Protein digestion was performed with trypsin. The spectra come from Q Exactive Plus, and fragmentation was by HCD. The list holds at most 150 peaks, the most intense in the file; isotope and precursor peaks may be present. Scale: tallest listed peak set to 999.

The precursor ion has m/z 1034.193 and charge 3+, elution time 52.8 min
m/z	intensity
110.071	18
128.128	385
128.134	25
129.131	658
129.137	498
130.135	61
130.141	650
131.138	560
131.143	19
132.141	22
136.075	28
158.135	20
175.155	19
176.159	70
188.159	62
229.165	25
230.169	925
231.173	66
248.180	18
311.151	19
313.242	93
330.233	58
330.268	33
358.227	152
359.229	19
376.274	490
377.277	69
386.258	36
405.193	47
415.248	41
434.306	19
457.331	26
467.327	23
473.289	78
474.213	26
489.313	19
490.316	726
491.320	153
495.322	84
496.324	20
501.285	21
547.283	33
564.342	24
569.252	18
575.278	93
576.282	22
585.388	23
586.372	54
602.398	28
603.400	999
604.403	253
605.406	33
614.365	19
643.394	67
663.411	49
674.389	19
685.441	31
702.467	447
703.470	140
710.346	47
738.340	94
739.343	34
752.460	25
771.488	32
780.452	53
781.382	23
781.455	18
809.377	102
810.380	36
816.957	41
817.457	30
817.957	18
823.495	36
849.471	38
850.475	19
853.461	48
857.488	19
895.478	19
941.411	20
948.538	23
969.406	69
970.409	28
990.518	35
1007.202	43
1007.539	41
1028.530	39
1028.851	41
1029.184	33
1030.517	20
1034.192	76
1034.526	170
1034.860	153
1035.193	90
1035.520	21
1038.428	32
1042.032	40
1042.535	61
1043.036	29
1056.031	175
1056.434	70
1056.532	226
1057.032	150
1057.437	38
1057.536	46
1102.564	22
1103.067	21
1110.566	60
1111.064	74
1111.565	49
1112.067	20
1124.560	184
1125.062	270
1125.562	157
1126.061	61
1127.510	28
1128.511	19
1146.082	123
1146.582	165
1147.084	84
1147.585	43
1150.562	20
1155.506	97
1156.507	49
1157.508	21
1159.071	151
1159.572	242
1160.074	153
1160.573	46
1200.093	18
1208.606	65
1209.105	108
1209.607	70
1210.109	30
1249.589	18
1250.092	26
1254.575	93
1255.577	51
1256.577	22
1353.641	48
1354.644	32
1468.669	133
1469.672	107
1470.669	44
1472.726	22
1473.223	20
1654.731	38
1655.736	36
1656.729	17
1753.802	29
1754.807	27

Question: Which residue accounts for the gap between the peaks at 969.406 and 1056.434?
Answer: The gap equals 87.028 and corresponds to serine (S), which has a residue mass of 87.032.

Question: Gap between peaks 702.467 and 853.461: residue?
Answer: With a residue mass of 150.994, cysteine (C) with trioxidation matches the gap of 150.994.

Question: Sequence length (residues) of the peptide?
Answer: 21 residues in total.

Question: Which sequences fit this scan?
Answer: (+229.16)-QGC(+57.02)YAC(+57.02)SVVVDGEVK(+229.16)HC(+47.98)VINK(+229.16) [probable]

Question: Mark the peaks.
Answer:
ion	m/z
imm(H)	110.071
tag reporter	128.128
tag reporter	128.134
tag reporter	129.131
tag reporter	129.137
tag reporter	130.135
tag reporter	130.141
tag reporter	131.138
tag reporter	131.143
tag reporter iso1	132.141
imm(Y)	136.075
cleaved tag	230.169
cleaved tag iso1	231.173
a1+	330.233
b1+	358.227
b1+ iso1	359.229
y1+	376.274
y1+ iso1	377.277
b2+	415.248
int VK(+229.16)	457.331
int K(+229.16)H-CO	467.327
y2-NH3+	473.289
y2+	490.316
y2+ iso1	491.320
int K(+229.16)H	495.322
int K(+229.16)H iso1	496.324
a3+	547.283
b3+	575.278
b3+ iso1	576.282
y3-H2O+	585.388
y3-NH3+	586.372
y3+	603.400
y3+ iso1	604.403
y3+ iso2	605.406
int GEVK(+229.16)	643.394
y7++	674.389
y4-NH3+	685.441
y4+	702.467
y4+ iso1	703.470
a4+	710.346
b4+	738.340
b4+ iso1	739.343
a5+	781.382
b5+	809.377
b5+ iso1	810.380
y10++	816.957
y10++ iso1	817.457
y10++ iso2	817.957
y5+	853.461
a6+	941.411
b6+	969.406
b6+ iso1	970.409
y6+	990.518
precursor+++	1034.192
precursor+++ iso1	1034.526
precursor+++ iso2	1034.860
precursor+++ iso3	1035.193
b7-H2O+	1038.428
b15++	1056.031
b7+	1056.434
b15++ iso1	1056.532
b15++ iso2	1057.032
b7+ iso1	1057.437
b15++ iso3	1057.536
b16++	1124.560
b16++ iso1	1125.062
b16++ iso2	1125.562
b16++ iso3	1126.061
a8+	1127.510
a8+ iso1	1128.511
b8+	1155.506
b8+ iso1	1156.507
b8+ iso2	1157.508
b18++	1249.589
b18++ iso1	1250.092
b9+	1254.575
b9+ iso1	1255.577
b9+ iso2	1256.577
b10+	1353.641
b10+ iso1	1354.644
b11+	1468.669
b11+ iso1	1469.672
b11+ iso2	1470.669
b13+	1654.731
b13+ iso1	1655.736
b13+ iso2	1656.729
b14+	1753.802
b14+ iso1	1754.807

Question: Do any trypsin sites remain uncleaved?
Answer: 1 left uncut: after K15.

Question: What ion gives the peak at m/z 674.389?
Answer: m/z: 674.389 | Ion: y7++ | Description: the last 7 residues (KHCVINK), charge 2+

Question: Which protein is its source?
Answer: Phosphatidylinositol 3-kinase regulatory subunit alpha (Pik3r1, P26450), residues 654 to 674.

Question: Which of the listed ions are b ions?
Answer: b1, b2, b3, b4, b5, b6, b7, b8, b9, b10, b11, b13, b14, b15, b16 and b18.